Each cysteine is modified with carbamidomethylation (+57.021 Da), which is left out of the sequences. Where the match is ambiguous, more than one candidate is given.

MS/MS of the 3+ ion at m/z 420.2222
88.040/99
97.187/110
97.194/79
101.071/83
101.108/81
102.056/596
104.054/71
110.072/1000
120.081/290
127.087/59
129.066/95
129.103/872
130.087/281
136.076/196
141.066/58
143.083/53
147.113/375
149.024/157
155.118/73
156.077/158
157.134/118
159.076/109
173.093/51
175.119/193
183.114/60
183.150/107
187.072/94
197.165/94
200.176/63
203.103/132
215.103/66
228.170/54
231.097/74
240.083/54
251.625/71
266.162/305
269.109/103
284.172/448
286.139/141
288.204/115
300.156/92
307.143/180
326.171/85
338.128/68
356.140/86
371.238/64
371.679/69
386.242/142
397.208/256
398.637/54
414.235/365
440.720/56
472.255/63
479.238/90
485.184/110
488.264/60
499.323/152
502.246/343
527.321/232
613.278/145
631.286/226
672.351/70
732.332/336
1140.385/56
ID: KVDALTESMHK (99%)
Modifications: none
Molecular formula: C53H91N15O18S
Calculated monoisotopic mass: 1257.6387 Da
Precursor error: +4.8 ppm
Matched intensity: 75%
Backbone bonds with an ion: 7 of 10
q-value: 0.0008
Measured neutral mass: 1257.645 Da
Order not fixed by the main ion series: K1-V2, D3-A4, S8-M9
Assigned peaks: 147.11: y1 +K; 284.17: y2 +H; 502.25: y4 +SM; 251.63: y4++; 631.29: y5 +E; 732.33: y6 +T; 228.17: b2 +KV; 414.24: b4 +DA; 527.32: b5 +L; 129.10: y1-H2O; 130.09: y1-NH3; 266.16: y2-H2O; 613.28: y5-H2O; 307.14: y5-H2O++; 326.17: b3-NH3; 397.21: b4-NH3; 479.24: b9-H2O++; 101.11: a1; 200.18: a2; 386.24: a4; 499.32: a5; 159.08: int(DA-CO); 187.07: int(DA); 203.10: int(TE-CO); 215.10: int(VD); 231.10: int(TE); 269.11: int(MH); 286.14: int(VDA); 300.16: int(DAL); 338.13: int(SMH-H2O); 356.14: int(SMH); 485.18: int(ESMH); 88.04: imm D; 102.06: imm E; 104.05: imm M; 110.07: imm H

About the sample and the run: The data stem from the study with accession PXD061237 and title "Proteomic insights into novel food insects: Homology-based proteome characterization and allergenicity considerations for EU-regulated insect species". Sample details: material: dried whole insect powder. The protease used was trypsin. Data were collected on Q Exactive HF.